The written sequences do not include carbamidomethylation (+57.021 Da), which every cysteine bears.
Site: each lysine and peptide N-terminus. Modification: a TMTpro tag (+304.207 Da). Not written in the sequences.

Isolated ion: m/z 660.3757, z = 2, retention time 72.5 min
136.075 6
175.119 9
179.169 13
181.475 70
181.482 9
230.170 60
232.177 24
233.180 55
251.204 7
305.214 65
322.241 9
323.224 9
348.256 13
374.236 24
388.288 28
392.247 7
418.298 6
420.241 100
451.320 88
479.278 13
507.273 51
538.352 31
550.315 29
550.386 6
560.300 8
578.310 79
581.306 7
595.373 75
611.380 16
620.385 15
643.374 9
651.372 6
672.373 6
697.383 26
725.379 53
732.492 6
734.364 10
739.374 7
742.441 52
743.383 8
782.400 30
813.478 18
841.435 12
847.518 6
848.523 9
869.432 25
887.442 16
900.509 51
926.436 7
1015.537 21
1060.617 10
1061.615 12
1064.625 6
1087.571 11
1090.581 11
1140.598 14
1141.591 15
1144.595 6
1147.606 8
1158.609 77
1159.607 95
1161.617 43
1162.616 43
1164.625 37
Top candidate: DSAFGSK
Chance of being right: 99%
Modified residues: only the fixed ones | Molecular formula: C46[13C]14H96N10[15N]4O18 | Theoretical neutral mass: 1318.7378 Da | Share of listed intensity explained: 48% | Cleavages seen: 6 of 6 | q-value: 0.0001 | Protein's organism: Mus musculus
Peak annotations: b1 = 420.241; y1 = 451.320; b3 = 578.310; y3 = 595.373; cleaved tag = 305.214; b4 = 725.379; y4 = 742.441; y6 = 900.509; b2 = 507.273; y2 = 538.352; b5 = 782.400; a3 = 550.315; a4 = 697.383; b6 = 869.432; y5 = 813.478; a2 = 479.278; a6 = 841.435; b3-18 = 560.300; a1 = 392.247; prec-18(2+) = 651.372

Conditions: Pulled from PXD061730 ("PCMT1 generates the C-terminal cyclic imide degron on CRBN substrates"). The study's record names Homo sapiens and Mus musculus. Sample conditions: run type: fraction series; material: hippocampus; tmt channels: wild type and Crbn knockout mice (4 each); fraction: 7. Enzyme: trypsin. Spectra were acquired by HCD fragmentation; the instrument was Orbitrap Eclipse.